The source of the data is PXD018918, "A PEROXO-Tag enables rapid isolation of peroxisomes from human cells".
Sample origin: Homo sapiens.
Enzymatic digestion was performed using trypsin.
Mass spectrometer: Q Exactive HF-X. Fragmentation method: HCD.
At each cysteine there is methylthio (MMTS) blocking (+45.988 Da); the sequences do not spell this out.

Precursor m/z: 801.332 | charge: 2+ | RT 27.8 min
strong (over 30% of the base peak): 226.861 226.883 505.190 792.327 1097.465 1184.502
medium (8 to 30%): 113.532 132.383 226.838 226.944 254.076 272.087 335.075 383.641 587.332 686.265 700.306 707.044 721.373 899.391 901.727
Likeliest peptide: DSSQSPSQVDQFCK (0.90)
Modifications: only the fixed ones
Elemental formula: C64H100N18O26S2
Share of listed intensity explained: 55%
From protein: Ras-related protein Rab-32 (RAB32, Q13637)
Location: 150-163
Order taken from the database: D1-S2, S3-Q4, P6-V9, D10-K14
Ions assigned: 1097.465 -> y9; 505.190 -> b5; 1184.502 -> y10; 792.327 -> prec-H2O++; 272.087 -> b3-H2O; 700.306 -> y12++; 686.265 -> y5; 899.391 -> b9-NH3